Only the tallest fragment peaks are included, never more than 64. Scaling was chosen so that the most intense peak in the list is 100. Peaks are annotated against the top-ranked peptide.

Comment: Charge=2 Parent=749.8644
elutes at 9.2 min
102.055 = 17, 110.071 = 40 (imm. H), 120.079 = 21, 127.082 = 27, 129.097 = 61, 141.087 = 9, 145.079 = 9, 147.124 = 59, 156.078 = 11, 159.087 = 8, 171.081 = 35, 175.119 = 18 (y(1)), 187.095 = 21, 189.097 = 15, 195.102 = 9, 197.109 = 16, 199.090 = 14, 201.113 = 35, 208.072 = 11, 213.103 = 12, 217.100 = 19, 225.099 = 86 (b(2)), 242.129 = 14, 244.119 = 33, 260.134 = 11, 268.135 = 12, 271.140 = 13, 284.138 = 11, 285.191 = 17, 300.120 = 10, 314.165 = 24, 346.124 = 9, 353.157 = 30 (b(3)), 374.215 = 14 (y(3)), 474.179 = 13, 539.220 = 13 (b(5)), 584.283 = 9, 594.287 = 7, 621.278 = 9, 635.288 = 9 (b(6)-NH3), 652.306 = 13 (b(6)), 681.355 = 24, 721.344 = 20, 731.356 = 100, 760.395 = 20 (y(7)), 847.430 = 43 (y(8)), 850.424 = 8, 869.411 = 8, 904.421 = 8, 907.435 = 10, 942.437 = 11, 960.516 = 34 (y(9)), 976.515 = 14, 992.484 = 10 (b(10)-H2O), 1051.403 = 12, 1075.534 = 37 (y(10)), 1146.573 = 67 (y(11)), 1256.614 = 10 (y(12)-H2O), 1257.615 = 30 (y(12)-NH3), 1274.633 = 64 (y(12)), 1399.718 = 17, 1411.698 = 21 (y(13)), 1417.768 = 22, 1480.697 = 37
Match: SHQADLSGITDQAR [almost certain, 99%]
Molecular formula: C60H99N21O24
Monoisotopic mass: 1497.7172 Da
Bonds covered: 9 of 13

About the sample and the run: The proteins were cleaved with trypsin.